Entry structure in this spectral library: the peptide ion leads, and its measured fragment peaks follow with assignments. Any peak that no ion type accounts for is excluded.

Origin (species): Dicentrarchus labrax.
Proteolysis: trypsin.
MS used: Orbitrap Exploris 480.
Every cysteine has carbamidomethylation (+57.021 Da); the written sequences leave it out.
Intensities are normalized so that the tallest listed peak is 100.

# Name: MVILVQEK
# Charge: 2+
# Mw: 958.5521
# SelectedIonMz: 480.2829
"m/z","Intensität","Zuordnung"
"129.102","16","y1-18"
"130.086","8","y1-17"
"147.113","14","y1"
"185.165","6","internal VI-28"
"199.181","8","internal IL-28"
"203.121","100","a2"
"213.160","5","internal VI"
"227.175","11","internal IL"
"228.134","5","internal VQ"
"231.116","36","b2"
"258.108","4","internal QE"
"258.145","4","y2-18"
"276.154","6","y2"
"326.243","5","internal VIL"
"341.218","4","internal LVQ"
"344.200","6","b3"
"357.177","3","internal VQE"
"386.204","9","y3-18"
"387.186","13","y3-17"
"404.212","14","y3"
"454.302","2","internal ILVQ"
"470.262","3","internal LVQE"
"503.281","24","y4"
"616.366","35","y5"
"729.450","59","y6"
"828.519","13","y7"
$$$$
Confidence in the match: confident

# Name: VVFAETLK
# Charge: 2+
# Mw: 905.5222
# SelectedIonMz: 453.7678
"m/z","Intensität","Zuordnung"
"120.081","56","F immonium"
"129.102","100","y1-18"
"130.086","20","y1-17"
"147.113","39","y1"
"171.149","67","a2"
"199.144","19","b2"
"361.244","9","y3"
"490.285","7","y4"
"561.329","12","y5"
"708.391","57","y6"
"807.460","9","y7"
$$$$
Confidence in the match: confident

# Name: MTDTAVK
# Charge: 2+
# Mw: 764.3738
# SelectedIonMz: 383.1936
"m/z","Intensität","Zuordnung"
"129.102","18","y1-18"
"130.086","15","y1-17"
"143.118","4","internal AV-28"
"145.098","2","internal TA-28"
"147.113","29","y1"
"171.113","1","internal AV"
"173.092","6","internal TA"
"199.071","4","internal TD-18"
"205.100","29","a2"
"215.085","2","b2-18"
"217.081","5","internal TD"
"228.171","3","y2-18"
"233.095","11","b2"
"246.181","24","y2"
"270.108","14","internal DTA-18"
"272.161","3","internal TAV"
"288.119","14","internal DTA"
"300.118","6","internal TDT-18"
"308.669","5","y6-18^2"
"317.218","9","y3"
"318.129","9","internal TDT"
"330.111","1","b3-18"
"374.187","2","precursor-18^2"
"387.187","5","internal DTAV"
"389.166","21","internal TDTA"
"400.258","1","y4-18"
"418.266","29","y4"
"502.192","2","b5-18"
"515.282","3","y5-18"
"533.294","46","y5"
"616.329","8","y6-18"
"634.340","100","y6"
$$$$
Confidence in the match: confident

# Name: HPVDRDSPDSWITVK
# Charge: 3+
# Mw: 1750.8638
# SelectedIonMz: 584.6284
"m/z","Intensität","Zuordnung"
"129.102","80","y1-18"
"130.086","46","y1-17"
"147.113","80","y1"
"159.091","33","W immonium"
"169.133","11","internal PV-28"
"173.129","12","internal TV-28"
"197.128","10","internal PV"
"201.123","11","internal TV"
"235.120","18","b2"
"246.181","22","y2"
"347.228","23","y3"
"510.233","9","b9^2"
"538.942","15","y14^3"
"539.277","20","y14^3+i"
"553.744","17","b10^2"
"578.624","26","precursor-18^3"
"637.780","15","b11-18^2"
"646.786","34","b11^2"
"694.315","8","b12-18^2"
"703.329","20","b12^2"
"733.421","9","y6"
"744.849","30","b13-18^2"
"753.852","10","b13^2"
"759.381","17","y13^2"
"798.899","7","y14-18^2"
"799.405","10","y14-17^2"
"807.910","100","y14^2"
$$$$
Confidence in the match: confident